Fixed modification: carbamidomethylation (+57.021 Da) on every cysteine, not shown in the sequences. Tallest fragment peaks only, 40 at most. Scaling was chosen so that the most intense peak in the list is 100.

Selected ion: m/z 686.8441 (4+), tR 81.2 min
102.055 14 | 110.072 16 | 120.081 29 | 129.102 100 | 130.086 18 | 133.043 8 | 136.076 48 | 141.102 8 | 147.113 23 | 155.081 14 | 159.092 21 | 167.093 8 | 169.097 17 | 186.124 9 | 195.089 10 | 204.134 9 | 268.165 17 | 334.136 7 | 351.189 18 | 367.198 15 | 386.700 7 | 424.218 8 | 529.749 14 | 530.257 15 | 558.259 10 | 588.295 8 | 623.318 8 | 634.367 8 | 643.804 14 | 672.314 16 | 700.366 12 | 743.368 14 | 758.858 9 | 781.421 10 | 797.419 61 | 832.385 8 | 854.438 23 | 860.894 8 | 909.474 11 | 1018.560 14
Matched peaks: none made
First choice: unassigned
Observed mass: 2743.347 Da

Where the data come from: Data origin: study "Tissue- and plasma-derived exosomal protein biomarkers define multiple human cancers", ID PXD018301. The study's record names Homo sapiens and Mus musculus. Digestion protease: trypsin. Fragmented using HCD.